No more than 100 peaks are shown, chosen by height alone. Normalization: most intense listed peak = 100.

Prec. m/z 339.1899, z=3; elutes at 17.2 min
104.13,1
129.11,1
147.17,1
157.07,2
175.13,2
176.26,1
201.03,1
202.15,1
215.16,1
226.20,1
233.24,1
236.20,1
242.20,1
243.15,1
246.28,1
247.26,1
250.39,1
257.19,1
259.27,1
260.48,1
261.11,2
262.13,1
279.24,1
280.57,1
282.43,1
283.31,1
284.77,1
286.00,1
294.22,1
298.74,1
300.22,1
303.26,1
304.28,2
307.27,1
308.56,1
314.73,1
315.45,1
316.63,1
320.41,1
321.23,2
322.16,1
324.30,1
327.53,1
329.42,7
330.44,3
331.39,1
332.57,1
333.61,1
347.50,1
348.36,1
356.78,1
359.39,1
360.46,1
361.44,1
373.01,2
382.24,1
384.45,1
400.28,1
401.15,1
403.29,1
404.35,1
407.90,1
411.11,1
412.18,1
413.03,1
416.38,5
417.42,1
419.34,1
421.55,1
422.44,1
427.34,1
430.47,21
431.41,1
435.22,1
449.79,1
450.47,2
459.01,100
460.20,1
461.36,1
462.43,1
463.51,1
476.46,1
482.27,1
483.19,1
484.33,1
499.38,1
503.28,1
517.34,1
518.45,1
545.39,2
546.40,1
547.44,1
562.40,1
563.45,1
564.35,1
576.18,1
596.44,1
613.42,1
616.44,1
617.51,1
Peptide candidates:
  VGDKVNVER, very strong, 99%
Error: +2.0 ppm
Matched intensity: 65%
Backbone bonds with an ion: 3 of 8
Precursor neutral mass: 1014.548 Da
Order taken from the database: D3-V7, E8-R9
Fragment ions:
| m/z | ion |
|---|---|
| 304.28 | y2 |
| 430.47 | y7^2 |
| 459.01 | y8^2 |

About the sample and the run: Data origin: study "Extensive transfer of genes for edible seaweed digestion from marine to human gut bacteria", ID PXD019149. The sample was obtained from Bacteroides thetaiotaomicron. Bacteroides thetaiotaomicron strain 3731 was grown on seaweed-derived carrageenan or galactose as the sole carbon source, in triplicate. Soluble, secreted and membrane proteomes were enriched and analysed by LC-MS/MS to find proteins used in seaweed polysaccharide degradation. Conditions of this sample: strain: 3731. The proteins were cleaved with trypsin. Spectra were recorded on LTQ Orbitrap Classic using CID fragmentation. Low-resolution MS/MS; allow 0.5 m/z on fragment masses.